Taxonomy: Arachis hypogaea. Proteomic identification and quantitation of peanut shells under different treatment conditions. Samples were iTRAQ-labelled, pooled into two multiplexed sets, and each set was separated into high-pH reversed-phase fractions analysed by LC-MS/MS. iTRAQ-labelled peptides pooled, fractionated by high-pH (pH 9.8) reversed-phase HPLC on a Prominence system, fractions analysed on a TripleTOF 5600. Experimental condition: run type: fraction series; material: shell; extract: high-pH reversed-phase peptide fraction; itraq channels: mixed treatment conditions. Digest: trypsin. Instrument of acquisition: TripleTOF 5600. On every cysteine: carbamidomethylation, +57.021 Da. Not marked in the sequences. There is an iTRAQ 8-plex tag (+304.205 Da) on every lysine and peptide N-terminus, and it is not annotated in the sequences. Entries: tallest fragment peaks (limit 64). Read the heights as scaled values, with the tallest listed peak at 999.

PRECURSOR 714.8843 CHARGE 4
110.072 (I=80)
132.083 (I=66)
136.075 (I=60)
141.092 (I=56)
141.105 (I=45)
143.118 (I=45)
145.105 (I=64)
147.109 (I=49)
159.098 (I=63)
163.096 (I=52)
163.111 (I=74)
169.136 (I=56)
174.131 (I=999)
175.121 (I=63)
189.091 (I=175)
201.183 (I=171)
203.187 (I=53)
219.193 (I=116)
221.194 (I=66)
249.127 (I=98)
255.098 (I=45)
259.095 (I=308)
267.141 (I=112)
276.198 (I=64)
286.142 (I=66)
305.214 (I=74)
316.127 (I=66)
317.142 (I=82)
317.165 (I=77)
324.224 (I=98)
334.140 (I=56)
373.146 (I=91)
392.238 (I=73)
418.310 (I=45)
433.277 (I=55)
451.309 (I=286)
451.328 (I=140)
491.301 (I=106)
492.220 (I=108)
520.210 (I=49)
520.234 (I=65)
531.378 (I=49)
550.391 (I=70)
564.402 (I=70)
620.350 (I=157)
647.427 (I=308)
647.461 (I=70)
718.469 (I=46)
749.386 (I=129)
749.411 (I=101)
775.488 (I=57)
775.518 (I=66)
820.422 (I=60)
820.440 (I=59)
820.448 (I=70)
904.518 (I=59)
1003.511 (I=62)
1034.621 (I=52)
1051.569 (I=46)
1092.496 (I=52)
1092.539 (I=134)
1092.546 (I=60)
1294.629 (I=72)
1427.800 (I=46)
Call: SVEEASNAMALDGIIFEGAPVK
Reliability: strong, 90%
Next best: n/a
Mods: only the fixed ones
Calculated monoisotopic mass: 2855.5200 Da
Precursor mass error: -4.2 ppm
Intensity explained: 26%
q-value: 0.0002
Observed mass: 2855.508 Da
Fragment assignments: 451.309 = y1 +K; 550.391 = y2 +V; 647.427 = y3 +P; 324.224 = y3++; 718.469 = y4 +A; 775.488 = y5 +G; 904.518 = y6 +E; 392.238 = b1 +S; 491.301 = b2 +V; 620.350 = b3 +E; 749.386 = b4 +E; 820.440 = b5 +A; 1092.546 = b8 +SNA; 1294.629 = b10 +MA; 1003.511 = b7-H2O